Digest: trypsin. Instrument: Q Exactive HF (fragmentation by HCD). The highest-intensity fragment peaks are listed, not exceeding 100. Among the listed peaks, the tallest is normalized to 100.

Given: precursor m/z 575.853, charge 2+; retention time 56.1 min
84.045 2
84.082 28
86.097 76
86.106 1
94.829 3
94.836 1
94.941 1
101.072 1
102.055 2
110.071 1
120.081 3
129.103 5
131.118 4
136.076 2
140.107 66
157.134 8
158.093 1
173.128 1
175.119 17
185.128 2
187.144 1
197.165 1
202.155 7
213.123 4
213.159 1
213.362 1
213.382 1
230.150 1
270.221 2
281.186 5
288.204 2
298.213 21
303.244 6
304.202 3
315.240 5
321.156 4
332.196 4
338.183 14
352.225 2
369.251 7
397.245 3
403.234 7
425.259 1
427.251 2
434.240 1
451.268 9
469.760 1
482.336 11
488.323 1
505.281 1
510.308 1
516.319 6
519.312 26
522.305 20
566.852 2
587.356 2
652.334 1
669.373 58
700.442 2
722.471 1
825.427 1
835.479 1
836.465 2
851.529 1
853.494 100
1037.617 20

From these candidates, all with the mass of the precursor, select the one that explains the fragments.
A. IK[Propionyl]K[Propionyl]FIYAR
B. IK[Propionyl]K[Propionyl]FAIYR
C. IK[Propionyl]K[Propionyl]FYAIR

Option: B; peptide: IK[Propionyl]K[Propionyl]FAIYR. The matched b and y ions number 9 for A, 12 for B and 10 for C.

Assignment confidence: 90%
Labelled peaks: 86.10 is L/I immonium | 120.08 is F immonium | 136.08 is Y immonium | 157.13 is internal-AI-CO | 158.09 is y1-NH3+ | 175.12 is y1+ | 185.13 is internal-AI | 270.22 is a2+ | 281.19 is b2-NH3+ | 298.21 is b2+ | 304.20 is internal-K[Propionyl]F-CO | 321.16 is y2-NH3+ | 332.20 is internal-K[Propionyl]F | 338.18 is y2+ | 369.25 is internal-K[Propionyl]K[Propionyl] | 403.23 is internal-K[Propionyl]FA | 427.25 is y6++ | 434.24 is y3-NH3+ | 451.27 is y3+ | 482.34 is b3+ | 505.28 is y4-NH3+ | 516.32 is internal-K[Propionyl]K[Propionyl]F | 519.31 is y7++ | 522.31 is y4+ | 566.85 is parent-H2O++ | 587.36 is internal-K[Propionyl]K[Propionyl]FA | 669.37 is y5+ | 700.44 is b5+ | 836.47 is y6-NH3+ | 853.49 is y6+ | 1037.62 is y7+